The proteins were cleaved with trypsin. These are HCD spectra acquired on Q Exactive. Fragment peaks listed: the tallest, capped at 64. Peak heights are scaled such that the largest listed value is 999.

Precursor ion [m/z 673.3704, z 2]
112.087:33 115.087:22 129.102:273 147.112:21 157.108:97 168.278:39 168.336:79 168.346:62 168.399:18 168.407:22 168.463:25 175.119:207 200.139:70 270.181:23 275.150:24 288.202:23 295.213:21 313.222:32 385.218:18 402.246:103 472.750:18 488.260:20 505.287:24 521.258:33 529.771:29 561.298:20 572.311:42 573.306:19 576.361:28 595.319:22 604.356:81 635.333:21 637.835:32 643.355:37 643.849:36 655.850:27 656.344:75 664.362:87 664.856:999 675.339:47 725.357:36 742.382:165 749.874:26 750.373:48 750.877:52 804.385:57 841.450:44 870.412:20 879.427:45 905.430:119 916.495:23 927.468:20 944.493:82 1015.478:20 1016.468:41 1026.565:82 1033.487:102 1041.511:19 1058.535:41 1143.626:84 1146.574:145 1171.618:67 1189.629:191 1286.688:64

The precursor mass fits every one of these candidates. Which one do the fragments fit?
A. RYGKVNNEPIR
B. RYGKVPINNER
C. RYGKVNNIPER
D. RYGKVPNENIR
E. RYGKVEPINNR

Answer D: RYGKVPNENIR. In terms of matched b and y ions, the counts are 12 for A, 9 for B, 9 for C, 15 for D and 9 for E.

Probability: 99%
Ion assignments:
- 664.856: prec-NH3++
- 175.119: y1
- 1189.629: y10
- 742.382: y6
- 402.246: y3
- 157.108: y1-H2O
- 664.362: prec-H2O++
- 1143.626: a10
- 1026.565: y9
- 944.493: b8
- 604.356: b5
- 1171.618: b10
- 841.450: y7
- 1058.535: b9
- 725.357: y6-NH3
- 521.258: b9-NH3++
- 112.087: imm. R-NH3
- 529.771: b9++
- 576.361: a5
- 505.287: b4
- 916.495: a8
- 288.202: y2
- 595.319: y10++
- 488.260: b4-NH3
- 927.468: b8-NH3
- 1041.511: b9-NH3
- 385.218: y3-NH3
- 472.750: b8++
Probably co-isolated: AKLQTENGELSR, 2+, precursor 673.36. Ions: b2 200.139, b3 313.222, y5 561.298, y6 675.339, y7 804.385, y8 905.430, y9 1033.487, y10 1146.574